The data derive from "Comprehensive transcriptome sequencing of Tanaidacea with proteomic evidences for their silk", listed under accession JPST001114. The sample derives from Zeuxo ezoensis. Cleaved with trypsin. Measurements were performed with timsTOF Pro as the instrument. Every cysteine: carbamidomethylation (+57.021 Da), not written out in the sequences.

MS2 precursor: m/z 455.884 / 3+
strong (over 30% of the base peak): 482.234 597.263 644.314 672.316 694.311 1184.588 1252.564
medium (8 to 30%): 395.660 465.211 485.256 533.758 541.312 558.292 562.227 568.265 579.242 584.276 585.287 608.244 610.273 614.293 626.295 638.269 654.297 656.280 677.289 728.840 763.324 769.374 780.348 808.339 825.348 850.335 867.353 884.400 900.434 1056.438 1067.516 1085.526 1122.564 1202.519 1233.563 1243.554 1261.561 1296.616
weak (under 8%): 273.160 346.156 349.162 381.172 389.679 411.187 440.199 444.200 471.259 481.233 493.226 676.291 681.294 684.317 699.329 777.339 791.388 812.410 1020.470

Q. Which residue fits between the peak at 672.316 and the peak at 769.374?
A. A gap of 97.058 fits proline (P), residue mass 97.053.

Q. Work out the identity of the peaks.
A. 482.234 y4 | 597.263 y5 +D | 694.311 y6 +P | 626.295 y10^2+ | 585.287 b4 | 672.316 b5 +S | 769.374 b6 +P | 884.400 b7 +D | 465.211 y4-NH3 | 579.242 y5-H2O | 677.289 y6-NH3 | 763.324 y7-H2O | 1233.563 y10-H2O | 440.199 b3-NH3 | 568.265 b4-NH3

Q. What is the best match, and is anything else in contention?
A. NWRQSPDYGSR
Est. probability: 0.99

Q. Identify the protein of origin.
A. Fibroin 2C (A0A8K1W3I9), residues 1124 to 1134.